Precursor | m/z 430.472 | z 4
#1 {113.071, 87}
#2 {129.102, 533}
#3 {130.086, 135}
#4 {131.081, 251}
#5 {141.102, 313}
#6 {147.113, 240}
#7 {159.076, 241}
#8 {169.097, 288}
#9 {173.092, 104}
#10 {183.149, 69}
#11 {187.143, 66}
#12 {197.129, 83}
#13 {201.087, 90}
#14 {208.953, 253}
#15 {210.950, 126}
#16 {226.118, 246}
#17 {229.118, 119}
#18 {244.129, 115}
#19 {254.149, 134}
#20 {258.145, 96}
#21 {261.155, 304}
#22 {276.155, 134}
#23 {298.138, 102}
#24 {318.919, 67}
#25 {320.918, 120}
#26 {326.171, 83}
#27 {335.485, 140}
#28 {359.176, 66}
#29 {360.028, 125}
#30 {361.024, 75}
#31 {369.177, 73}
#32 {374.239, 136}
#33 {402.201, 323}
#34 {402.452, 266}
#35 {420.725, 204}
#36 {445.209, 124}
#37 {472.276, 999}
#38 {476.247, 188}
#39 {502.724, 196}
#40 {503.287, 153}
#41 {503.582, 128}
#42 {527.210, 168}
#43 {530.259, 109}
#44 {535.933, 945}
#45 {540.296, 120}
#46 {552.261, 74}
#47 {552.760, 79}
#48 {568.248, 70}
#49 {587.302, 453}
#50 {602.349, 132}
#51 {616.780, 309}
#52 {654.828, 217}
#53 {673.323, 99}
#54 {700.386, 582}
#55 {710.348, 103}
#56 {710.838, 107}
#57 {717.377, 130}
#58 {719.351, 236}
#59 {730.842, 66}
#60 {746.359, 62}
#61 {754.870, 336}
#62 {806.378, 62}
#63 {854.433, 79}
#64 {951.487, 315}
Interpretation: LPAENDKPHDVEINK
P(correct): 0.99
Also possible: none close
Modifications: none
Bond coverage: 12 of 14
Neutral mass: 1717.859 Da
Stretches of unproven order: N5-D6, V11-E12
Fragment matches: 535.933 [y14 3+], 129.102 [y1-H2O], 754.870 [y13 2+], 402.201 [y14 4+], 951.487 [y8], 261.155 [y2], 402.452 [y14 4+ isotope], 131.081 [y2 2+], 147.113 [y1], 719.351 [y12 2+], 654.828 [y11 2+], 476.247 [y8 2+], 527.210 [int(PAEND)], 374.239 [y3], 130.086 [y1-NH3], 602.349 [y5], 717.377 [y6], 503.582 [y13 3+], 540.296 [y9 2+], 244.129 [y2-NH3], 710.838 [y12-NH3 2+], 710.348 [y12-H2O 2+], 298.138 [int(PAE)], 673.323 [b12 2+], 854.433 [y7], 183.149 [a2], 746.359 [y13-NH3 2+]

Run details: Organism: Homo sapiens. Fragmentation was done with HCD.